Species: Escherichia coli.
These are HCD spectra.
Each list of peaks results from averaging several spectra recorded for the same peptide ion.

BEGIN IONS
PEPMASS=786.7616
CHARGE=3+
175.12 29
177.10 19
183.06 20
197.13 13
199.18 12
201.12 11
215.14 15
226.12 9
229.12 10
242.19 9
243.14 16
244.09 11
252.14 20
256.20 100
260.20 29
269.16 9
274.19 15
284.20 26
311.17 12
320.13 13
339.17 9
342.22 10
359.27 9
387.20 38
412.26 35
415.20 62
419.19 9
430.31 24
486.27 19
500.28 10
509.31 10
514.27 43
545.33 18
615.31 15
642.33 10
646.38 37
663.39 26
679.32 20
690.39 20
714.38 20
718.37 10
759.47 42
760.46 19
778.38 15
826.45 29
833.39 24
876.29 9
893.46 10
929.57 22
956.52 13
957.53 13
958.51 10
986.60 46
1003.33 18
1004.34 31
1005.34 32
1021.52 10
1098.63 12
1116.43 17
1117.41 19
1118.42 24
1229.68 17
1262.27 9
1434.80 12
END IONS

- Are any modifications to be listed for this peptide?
  Yes, report carbamidomethylation on the N-terminus.

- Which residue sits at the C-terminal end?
  Lysine (K).

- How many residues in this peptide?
  Number of residues: 23.

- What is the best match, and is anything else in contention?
  [+57.0215]-LIGAPPGYVGFDQGGLLTDAVIK
Estimated confidence: 99%
Other candidates: none

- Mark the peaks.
  256.20 [a2] | 415.20 [PPGY internal] | 986.60 [y10] | 514.27 [PPGYV internal] | 759.47 [y7] | 646.38 [y6] | 412.26 [b4] | 826.45 [b8] | 260.20 [y2] | 663.39 [b7] | 284.20 [b2] | 430.31 [y4] | 929.57 [y9] | 252.14 [PPG internal] | 760.46 [y7 iso1] | 545.33 [y5] | 1229.68 [y12] | 320.13 [GFD internal] | 509.31 [b5] | 419.19 [VGFD internal] | 226.12 [GAP internal] | 242.19 [y2-H2O] | 359.27 [y3]